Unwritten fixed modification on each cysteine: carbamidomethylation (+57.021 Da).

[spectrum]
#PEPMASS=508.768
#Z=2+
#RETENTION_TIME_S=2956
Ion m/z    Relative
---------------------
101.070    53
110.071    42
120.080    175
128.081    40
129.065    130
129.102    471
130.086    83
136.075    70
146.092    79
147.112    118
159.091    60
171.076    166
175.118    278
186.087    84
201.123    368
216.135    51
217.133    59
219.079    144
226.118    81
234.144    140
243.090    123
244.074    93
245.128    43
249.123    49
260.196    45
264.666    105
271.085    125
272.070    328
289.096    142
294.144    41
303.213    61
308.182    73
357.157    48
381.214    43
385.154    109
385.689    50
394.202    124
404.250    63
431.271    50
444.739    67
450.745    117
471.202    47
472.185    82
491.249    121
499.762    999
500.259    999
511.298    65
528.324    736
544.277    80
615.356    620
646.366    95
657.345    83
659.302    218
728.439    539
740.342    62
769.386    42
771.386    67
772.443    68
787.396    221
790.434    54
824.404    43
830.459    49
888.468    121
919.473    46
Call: QCLSPQKR (confident, 99%)
Modifications: only the fixed ones
Chemical formula: C41H73N15O13S
Theoretical neutral mass: 1015.5233 Da
Share of listed intensity explained: 61%
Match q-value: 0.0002
Specificity: one end was not made by the enzyme
Order not fixed by the main ion series: none
Peak identities:
ion	m/z
y_1	175.118
y_2	303.213
y_3	431.271
y_4	528.324
y_4++	264.666
y_5	615.356
y_5++	308.182
y_6	728.439
y_7	888.468
y_7++	444.739
b_2	289.096
y_4-NH3	511.298
b_2-H2O	271.085
b_2-NH3	272.070
b_3-NH3	385.154
b_4-H2O	471.202
b_4-NH3	472.185
b_7-H2O	824.404
a_1	101.070
precursor-H2O++	499.762
precursor-NH3++	500.259
int(LS)	201.123
int(PQ)	226.118

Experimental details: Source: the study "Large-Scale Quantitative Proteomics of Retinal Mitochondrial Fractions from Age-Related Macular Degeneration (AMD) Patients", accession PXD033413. Taxonomy: Homo sapiens. Sample conditions: material: retinal pigment epithelium, organelle-enriched fraction; clinical group: early AMD (Minnesota Grading System stage 2). Enzymatic digestion was performed using trypsin. Which instrument? Orbitrap Fusion Lumos.